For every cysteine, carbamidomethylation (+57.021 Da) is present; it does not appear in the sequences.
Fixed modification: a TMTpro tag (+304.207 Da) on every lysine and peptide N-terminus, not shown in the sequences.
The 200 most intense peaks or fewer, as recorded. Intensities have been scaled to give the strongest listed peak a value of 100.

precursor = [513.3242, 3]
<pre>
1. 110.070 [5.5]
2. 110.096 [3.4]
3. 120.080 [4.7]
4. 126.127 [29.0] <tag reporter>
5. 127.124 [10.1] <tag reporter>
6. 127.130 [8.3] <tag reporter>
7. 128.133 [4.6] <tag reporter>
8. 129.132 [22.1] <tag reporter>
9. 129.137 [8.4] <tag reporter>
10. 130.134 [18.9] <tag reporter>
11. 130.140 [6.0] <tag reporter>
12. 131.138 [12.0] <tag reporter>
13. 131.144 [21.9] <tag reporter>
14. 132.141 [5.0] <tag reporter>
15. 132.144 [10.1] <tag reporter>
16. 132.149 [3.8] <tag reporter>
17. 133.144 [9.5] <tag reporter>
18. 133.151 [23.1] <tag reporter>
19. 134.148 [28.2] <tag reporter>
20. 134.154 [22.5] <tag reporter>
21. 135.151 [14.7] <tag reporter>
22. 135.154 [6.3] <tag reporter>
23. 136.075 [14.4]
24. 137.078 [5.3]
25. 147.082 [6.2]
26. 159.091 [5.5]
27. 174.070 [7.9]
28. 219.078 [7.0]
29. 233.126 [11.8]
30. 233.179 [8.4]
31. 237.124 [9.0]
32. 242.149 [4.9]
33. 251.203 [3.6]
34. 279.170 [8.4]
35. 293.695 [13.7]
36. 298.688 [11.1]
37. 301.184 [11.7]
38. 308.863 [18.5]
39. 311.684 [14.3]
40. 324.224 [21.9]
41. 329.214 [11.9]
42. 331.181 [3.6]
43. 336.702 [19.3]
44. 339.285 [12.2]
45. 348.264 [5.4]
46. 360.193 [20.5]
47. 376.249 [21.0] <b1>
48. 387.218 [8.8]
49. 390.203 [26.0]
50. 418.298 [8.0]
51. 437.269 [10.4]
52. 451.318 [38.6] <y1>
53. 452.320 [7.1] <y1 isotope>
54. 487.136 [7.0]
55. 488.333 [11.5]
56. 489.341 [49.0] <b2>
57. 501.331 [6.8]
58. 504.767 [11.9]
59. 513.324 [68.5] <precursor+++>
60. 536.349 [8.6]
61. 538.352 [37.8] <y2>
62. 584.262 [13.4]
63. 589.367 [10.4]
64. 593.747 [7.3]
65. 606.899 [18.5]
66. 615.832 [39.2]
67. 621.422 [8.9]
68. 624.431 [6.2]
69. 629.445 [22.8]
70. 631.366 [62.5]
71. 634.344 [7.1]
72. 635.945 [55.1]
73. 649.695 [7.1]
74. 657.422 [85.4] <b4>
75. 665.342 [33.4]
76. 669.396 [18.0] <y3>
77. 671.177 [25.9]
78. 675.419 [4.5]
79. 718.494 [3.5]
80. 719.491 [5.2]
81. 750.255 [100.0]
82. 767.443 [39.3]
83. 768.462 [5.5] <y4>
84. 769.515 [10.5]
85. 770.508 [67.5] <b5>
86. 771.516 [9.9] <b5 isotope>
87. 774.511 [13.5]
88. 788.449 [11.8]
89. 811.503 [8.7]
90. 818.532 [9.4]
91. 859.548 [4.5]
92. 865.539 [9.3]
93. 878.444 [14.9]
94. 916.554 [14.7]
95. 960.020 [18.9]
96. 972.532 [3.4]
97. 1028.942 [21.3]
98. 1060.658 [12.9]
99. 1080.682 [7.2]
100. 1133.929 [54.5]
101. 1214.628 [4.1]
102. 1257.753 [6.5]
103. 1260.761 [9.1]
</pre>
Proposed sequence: ALPALVMSK - confident
Precursor mass error: -3.3 ppm | Intensity explained: 39% | Bond coverage: 7 of 8 | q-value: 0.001 | Protein match: Large ribosomal subunit protein uL4 (RPL4, P36578) | Position in protein: 132-140 | Measured neutral mass: 1536.951 Da | Cleavage: one end was not made by the enzyme | Order not fixed by the main ion series: P3-A4

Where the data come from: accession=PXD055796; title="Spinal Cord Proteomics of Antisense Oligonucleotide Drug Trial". The sample analysed here came from Homo sapiens. Recorded for this sample: run type: fraction series; material: spinal cord tissue; extract: high-pH reversed-phase peptide fraction; fraction: 43. The protein sample was treated with trypsin for digestion. Recorded with HCD fragmentation (instrument: Orbitrap Astral).